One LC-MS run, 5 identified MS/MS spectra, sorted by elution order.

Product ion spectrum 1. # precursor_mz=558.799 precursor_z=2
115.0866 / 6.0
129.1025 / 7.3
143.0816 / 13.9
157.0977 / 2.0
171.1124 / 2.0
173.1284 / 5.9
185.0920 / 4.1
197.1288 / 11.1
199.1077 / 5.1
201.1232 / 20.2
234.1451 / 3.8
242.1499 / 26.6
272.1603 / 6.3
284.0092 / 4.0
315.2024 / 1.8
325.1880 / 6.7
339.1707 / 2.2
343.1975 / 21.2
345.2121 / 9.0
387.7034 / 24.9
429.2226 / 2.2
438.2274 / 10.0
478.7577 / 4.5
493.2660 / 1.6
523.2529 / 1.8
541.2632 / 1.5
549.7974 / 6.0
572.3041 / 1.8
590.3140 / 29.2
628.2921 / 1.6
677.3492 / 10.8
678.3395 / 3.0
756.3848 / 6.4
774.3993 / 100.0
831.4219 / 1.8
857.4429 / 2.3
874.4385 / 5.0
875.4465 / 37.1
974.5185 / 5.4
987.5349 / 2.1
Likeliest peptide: AAVTPSPTSASK (0.99)
Mods: none
Monoisotopic mass: 1115.5823 Da
From protein: Cytoplasmic polyadenylation element-binding protein 1 (CPEB1, Q9BZB8)
Measured neutral mass: 1115.583 Da
Order taken from the database: T8-A10, S11-K12
Interpreted peaks:
115.0866	a2
129.1025	y1-H2O
143.0816	b2
157.0977	PS-CO internal
171.1124	AV internal
173.1284	VT-CO internal
185.0920	PS internal
199.1077	TP internal
201.1232	VT internal
234.1451	y2
242.1499	b3
272.1603	AVT internal
315.2024	a4
325.1880	b4-H2O
343.1975	b4
387.7034	y8²⁺
429.2226	y9-H2O²⁺
438.2274	y9²⁺
478.7577	y10-H2O²⁺
493.2660	y5
541.2632	PSPTSA internal
549.7974	prec-H2O²⁺
572.3041	y6-H2O
590.3140	y6
677.3492	y7
756.3848	y8-H2O
774.3993	y8
857.4429	y9-H2O
875.4465	y9
974.5185	y10

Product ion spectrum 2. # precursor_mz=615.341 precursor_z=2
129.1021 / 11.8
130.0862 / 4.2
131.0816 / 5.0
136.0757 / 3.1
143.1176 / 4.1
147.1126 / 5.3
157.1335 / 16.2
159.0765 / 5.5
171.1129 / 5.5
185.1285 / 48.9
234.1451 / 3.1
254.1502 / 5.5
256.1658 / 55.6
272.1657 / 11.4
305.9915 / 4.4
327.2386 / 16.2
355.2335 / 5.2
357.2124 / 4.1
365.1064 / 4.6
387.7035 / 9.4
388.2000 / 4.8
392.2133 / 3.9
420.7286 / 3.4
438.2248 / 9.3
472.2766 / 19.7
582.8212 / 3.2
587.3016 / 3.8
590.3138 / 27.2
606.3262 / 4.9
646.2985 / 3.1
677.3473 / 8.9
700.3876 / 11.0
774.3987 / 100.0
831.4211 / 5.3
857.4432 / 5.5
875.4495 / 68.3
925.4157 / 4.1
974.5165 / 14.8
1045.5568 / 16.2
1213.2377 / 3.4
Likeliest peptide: LAAVTPSPTSASK (0.99)
Mods: none
Monoisotopic mass: 1228.6663 Da
From protein: Cytoplasmic polyadenylation element-binding protein 1 (CPEB1, Q9BZB8)
Measured neutral mass: 1228.667 Da
Order taken from the database: L1-A2, P8-T9, S10-A11
Interpreted peaks:
129.1021	y1-H2O
130.0862	y1-NH3
131.0816	SA-CO internal
143.1176	AV-CO internal
147.1126	y1
157.1335	a2
159.0765	SA internal
171.1129	AV internal
185.1285	b2
234.1451	y2
256.1658	b3
327.2386	a4
355.2335	b4
387.7035	y8²⁺
392.2133	y4
438.2248	y9²⁺
590.3138	y6
677.3473	y7
774.3987	y8
857.4432	y9-H2O
875.4495	y9
974.5165	y10
1045.5568	y11

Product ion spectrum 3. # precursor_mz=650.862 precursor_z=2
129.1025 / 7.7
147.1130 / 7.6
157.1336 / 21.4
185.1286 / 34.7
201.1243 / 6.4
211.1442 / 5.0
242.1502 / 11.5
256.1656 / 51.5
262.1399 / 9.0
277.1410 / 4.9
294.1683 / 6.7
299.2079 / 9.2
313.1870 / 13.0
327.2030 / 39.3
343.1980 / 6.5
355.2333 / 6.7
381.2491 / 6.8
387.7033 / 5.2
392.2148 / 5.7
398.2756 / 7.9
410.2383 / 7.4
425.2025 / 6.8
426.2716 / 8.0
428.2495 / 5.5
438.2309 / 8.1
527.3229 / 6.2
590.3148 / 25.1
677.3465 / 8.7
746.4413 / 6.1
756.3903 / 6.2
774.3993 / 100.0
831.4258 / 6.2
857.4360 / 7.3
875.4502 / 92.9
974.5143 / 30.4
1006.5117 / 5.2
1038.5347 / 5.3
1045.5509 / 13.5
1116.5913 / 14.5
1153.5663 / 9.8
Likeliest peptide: ALAAVTPSPTSASK (0.99)
Mods: none
Monoisotopic mass: 1299.7034 Da
From protein: Cytoplasmic polyadenylation element-binding protein 1 (CPEB1, Q9BZB8)
Measured neutral mass: 1299.709 Da
Order taken from the database: A1-L2, P9-T10, S11-S13
Interpreted peaks:
129.1025	y1-H2O
147.1130	y1
157.1336	a2
185.1286	b2
201.1243	VT internal
242.1502	AAV internal
256.1656	b3
299.2079	a4
327.2030	b4
343.1980	AAVT internal
355.2333	LAAV internal
387.7033	y8²⁺
392.2148	y4
398.2756	a5
426.2716	b5
438.2309	y9²⁺
527.3229	b6
590.3148	y6
677.3465	y7
756.3903	y8-H2O
774.3993	y8
857.4360	y9-H2O
875.4502	y9
974.5143	y10
1045.5509	y11
1116.5913	y12

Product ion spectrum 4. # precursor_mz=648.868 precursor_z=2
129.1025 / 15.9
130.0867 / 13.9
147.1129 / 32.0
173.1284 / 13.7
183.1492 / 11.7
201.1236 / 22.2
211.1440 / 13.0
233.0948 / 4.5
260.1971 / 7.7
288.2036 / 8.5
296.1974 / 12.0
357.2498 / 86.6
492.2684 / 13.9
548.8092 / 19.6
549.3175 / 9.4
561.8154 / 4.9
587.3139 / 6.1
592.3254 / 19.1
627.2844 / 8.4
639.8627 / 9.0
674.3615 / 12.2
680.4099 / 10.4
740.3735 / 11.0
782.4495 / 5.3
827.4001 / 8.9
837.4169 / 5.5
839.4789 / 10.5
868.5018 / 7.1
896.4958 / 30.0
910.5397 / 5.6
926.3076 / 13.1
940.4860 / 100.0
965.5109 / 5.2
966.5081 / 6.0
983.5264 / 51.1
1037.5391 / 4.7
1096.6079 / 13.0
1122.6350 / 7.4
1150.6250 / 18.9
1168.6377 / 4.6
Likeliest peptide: LSLSGGGPRDPLK (0.99)
Mods: none
Monoisotopic mass: 1295.7197 Da
From protein: Cytoplasmic polyadenylation element-binding protein 1 (CPEB1, Q9BZB8)
Measured neutral mass: 1295.721 Da
Order taken from the database: G7-D10
Interpreted peaks:
129.1025	y1-H2O
130.0867	y1-NH3
147.1129	y1
173.1284	a2
183.1492	PL-CO internal
201.1236	b2
211.1440	PL internal
260.1971	y2
296.1974	b3-H2O
357.2498	y3
492.2684	y10²⁺
548.8092	y11²⁺
592.3254	y12²⁺
639.8627	prec-H2O²⁺
782.4495	y7
839.4789	y8
896.4958	y9
940.4860	b10
965.5109	y10-H2O
966.5081	y10-NH3
983.5264	y10
1037.5391	b11
1096.6079	y11
1122.6350	a12
1150.6250	b12

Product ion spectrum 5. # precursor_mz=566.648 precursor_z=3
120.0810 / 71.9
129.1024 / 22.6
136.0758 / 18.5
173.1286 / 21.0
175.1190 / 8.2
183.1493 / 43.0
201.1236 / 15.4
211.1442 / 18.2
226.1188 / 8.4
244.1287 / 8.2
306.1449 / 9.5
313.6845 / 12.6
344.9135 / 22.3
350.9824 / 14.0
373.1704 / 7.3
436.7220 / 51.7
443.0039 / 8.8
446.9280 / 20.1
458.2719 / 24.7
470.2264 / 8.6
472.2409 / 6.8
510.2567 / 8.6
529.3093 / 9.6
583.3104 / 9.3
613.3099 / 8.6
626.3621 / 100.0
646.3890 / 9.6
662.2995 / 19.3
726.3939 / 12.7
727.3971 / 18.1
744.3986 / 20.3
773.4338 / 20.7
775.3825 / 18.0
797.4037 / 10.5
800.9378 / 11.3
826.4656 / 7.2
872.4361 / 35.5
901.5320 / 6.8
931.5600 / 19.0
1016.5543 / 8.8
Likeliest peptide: PLGSDLVDKFPAPSVR (0.99)
Mods: none
Monoisotopic mass: 1696.9148 Da
From protein: Cytoplasmic polyadenylation element-binding protein 1 (CPEB1, Q9BZB8)
Measured neutral mass: 1696.922 Da
Order taken from the database: G3-D5, P13-V15
Interpreted peaks:
120.0810	immonium F
175.1190	y1
183.1493	a2
211.1442	b2
244.1287	DK internal
313.6845	y6²⁺
373.1704	LGSD internal
458.2719	y4
470.2264	b5
529.3093	y5
583.3104	b6
626.3621	y6
744.3986	y14²⁺
773.4338	y7
797.4037	b8
800.9378	y15²⁺
901.5320	y8
1016.5543	y9

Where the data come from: Sample organism: Homo sapiens. For these spectra the fragmentation method was HCD.